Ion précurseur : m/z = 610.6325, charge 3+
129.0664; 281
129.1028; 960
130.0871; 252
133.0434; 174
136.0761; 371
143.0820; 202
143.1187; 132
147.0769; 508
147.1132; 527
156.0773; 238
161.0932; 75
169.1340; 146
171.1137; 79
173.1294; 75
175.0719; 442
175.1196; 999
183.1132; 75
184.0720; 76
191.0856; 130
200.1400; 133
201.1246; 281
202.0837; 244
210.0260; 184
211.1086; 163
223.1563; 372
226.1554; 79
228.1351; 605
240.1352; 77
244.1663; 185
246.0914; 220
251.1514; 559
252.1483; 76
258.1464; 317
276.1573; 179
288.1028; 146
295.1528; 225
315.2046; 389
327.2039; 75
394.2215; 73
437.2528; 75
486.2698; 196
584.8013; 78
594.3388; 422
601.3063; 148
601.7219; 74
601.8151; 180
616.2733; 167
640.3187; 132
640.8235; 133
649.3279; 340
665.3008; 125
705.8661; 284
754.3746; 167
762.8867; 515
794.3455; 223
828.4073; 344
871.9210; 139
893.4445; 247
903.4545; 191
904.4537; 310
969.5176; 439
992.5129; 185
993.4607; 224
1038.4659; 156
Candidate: SSMNIEEHQLQKEEK (0.99)
PTMs: none
Elemental formula: C75H124N22O29S
Theoretical neutral mass: 1828.8625 Da
Precursor mass error: +7.2 ppm
Backbone bonds with an ion: 8 of 14
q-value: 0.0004
Protein match: Calcium uniporter protein (NEMVEDRAFT_v1g227549, A7SWC7)
Residues: 162-176
Observed mass: 1828.876 Da
Fragment matches: y1-H2O (129.1028), y1-NH3 (130.0871), a2 (147.0769), y1 (147.1132), b2 (175.0719), y2-H2O (258.1464), y2 (276.1573), b3-H2O (288.1028), y9++ (584.8013), y10-H2O++ (640.3187), y10-H2O++ 13C (640.8235), y10++ (649.3279), y11++ (705.8661), y12-NH3++ (754.3746), y12++ (762.8867), y13++ (828.4073), y14++ (871.9210)

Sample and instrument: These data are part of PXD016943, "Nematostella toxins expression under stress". Origin (species): Nematostella vectensis. The study asks how abiotic stress affects venom (toxin) production in the sea anemone Nematostella vectensis from populations along a latitudinal cline. For proteomics, female polyps from a Massachusetts and a North Carolina population were exposed to a combined stress (heat, salinity, UV) or kept at control conditions, and their proteomes were compared by label-free quantification, with control and stress samples run in pairs and technical triplicates. Recorded for this sample: material: whole polyps (3 females pooled); strain: North Carolina population; treatment: control (20 °C, normal conditions). Proteins were cut into peptides with trypsin. Mass spectrometer Q Exactive, fragmentation HCD.